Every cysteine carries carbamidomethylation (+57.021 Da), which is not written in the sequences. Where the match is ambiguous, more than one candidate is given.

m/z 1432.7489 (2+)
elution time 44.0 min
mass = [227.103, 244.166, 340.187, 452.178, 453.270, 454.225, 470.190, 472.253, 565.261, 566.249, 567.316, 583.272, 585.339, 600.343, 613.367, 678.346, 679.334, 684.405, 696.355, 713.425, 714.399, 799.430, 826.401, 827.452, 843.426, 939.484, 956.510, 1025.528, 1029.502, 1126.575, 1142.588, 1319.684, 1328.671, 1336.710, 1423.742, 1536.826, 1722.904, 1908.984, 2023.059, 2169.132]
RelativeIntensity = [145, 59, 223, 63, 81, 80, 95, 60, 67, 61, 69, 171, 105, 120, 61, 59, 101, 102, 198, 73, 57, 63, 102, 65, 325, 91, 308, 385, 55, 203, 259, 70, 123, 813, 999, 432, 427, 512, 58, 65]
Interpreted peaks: y2 +PK 244.17 | y4 +NN 472.25 | y5 +L 585.34 | y6 +V 684.41 | y7 +D 799.43 | y9 +PE 1025.53 | y10 +T 1126.58 | y12 +PL 1336.71 | y13 +S 1423.74 | y14 +I 1536.83 | y15 +W 1722.90 | y16 +W 1908.98 | y18 +FI 2169.13 | b4 470.19 | b5 +I 583.27 | b6 +I 696.36 | b7 +F 843.43 | b8 +I 956.51 | b9 +W 1142.59 | b10 +W 1328.67 | y12-NH3 1319.68 | b4-H2O 452.18 | b5-H2O 565.26 | b5-NH3 566.25 | b6-H2O 678.35 | b6-NH3 679.33 | b7-NH3 826.40 | b8-NH3 939.48 | internal-PE 227.10 | internal-PEI 340.19 | internal-PEII 453.27 | internal-PEIIF 600.34 | internal-PEIIFI 713.43
Top hit: ENPEIIFIWWISPLTPEDVLNNPK (confidence 99%)
Molecular formula: C136H202N30O38 | Theoretical neutral mass: 2863.4796 Da | Precursor error: +1.3 ppm | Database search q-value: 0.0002 | Observed mass: 2863.483 Da | Order not shown by the fragments: E1-E4, P13-L14, P16-E17, P23-K24

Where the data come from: The sample: organism: Helicobacter pylori. Cleaved with trypsin.